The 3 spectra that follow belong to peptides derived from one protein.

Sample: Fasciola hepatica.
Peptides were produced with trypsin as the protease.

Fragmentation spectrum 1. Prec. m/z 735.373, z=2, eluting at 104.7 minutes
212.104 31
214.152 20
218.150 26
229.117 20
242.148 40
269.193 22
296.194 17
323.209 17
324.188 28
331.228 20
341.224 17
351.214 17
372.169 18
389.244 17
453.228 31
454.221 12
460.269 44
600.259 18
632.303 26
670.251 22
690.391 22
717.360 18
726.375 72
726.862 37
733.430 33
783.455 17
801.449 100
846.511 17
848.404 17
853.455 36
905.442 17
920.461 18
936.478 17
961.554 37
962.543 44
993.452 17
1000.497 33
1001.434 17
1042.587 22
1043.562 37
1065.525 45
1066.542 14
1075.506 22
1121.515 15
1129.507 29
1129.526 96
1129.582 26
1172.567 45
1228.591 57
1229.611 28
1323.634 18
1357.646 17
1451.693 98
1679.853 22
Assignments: [(218.15, "y2 +AK"), (331.23, "y3 +I"), (460.27, "y4 +E"), (690.39, "y6 +MV"), (853.46, "y7 +Y"), (1000.50, "y8 +M(ox)"), (1129.53, "y9 +E"), (1228.59, "y10 +V"), (242.15, "b2 +QL"), (341.22, "b3 +V"), (1323.63, "b11"), (1065.53, "y9-CH4SO"), (323.21, "b3-H2O"), (324.19, "b3-NH3"), (453.23, "b4-NH3"), (600.26, "b5-NH3"), (993.45, "b8-NH3"), (1075.51, "b9-CH4SO"), (1121.52, "b9-H2O"), (214.15, "a2"), (726.38, "parent-H2O++"), (726.86, "parent-NH3++"), (229.12, "internal VE")]
Top candidate: QLVEM(ox)YMVEIAK - 0.99

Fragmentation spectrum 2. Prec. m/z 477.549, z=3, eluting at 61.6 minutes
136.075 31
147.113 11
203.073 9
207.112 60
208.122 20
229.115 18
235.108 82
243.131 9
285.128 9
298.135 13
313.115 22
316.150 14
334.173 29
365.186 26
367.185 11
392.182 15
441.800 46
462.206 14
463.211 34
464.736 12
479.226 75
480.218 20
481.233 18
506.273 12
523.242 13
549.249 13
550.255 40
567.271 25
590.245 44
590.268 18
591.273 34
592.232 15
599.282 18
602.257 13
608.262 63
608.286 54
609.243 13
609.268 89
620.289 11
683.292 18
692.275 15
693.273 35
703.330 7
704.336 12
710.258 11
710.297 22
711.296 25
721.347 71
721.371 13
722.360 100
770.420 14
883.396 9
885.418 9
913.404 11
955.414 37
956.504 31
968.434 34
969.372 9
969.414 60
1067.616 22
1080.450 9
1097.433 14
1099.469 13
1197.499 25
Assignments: [(147.11, "y1 +K"), (365.19, "y3 +SM"), (479.23, "y4 +N"), (608.26, "y5 +E"), (721.35, "y6 +L"), (968.43, "y8 +SC(cam)"), (235.11, "b2 +AY"), (334.17, "b3 +V"), (463.21, "b4 +E"), (550.26, "b5 +S"), (462.21, "y4-NH3"), (590.27, "y5-H2O"), (704.34, "y6-NH3"), (1080.45, "y9-NH3"), (590.25, "y10-NH3++"), (692.28, "b6-H2O"), (207.11, "a2"), (316.15, "internal VES"), (392.18, "internal YVE"), (136.08, "imm Y")]
Top candidate: AYVESC(cam)LENSMK - 0.99

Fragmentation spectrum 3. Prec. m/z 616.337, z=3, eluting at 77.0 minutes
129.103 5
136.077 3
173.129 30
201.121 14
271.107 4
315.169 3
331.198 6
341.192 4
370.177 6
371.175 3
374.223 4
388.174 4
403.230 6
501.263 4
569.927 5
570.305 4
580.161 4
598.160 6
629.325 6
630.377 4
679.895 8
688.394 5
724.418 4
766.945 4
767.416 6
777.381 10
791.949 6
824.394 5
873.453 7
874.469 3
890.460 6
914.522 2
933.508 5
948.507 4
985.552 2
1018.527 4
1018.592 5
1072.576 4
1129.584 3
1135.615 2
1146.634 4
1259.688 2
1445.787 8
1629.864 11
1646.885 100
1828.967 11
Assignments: [(331.20, "y3 +PSK"), (777.38, "y7"), (890.46, "y8 +L"), (1146.63, "y10 +QK"), (1259.69, "y11 +I"), (679.90, "y12++ +V"), (1646.89, "y15 +NSS"), (201.12, "b2 +TV"), (315.17, "b3 +N"), (1445.79, "b13"), (129.10, "y1-H2O"), (873.45, "y8-NH3"), (501.26, "y9-NH3++"), (1129.58, "y10-NH3"), (1629.86, "y15-NH3"), (173.13, "a2")]
Top candidate: TVNSSVIQKLDLM(ox)APSK - 0.99

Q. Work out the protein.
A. IST1 homolog (D915_006997, A0A4E0RWL4).

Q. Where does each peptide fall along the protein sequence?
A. AYVESCLENSMK (133-144), TVNSSVIQKLDLMAPSK (145-161), QLVEMYMVEIAK (162-173).

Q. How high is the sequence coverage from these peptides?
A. 41 out of 360 residues (11%).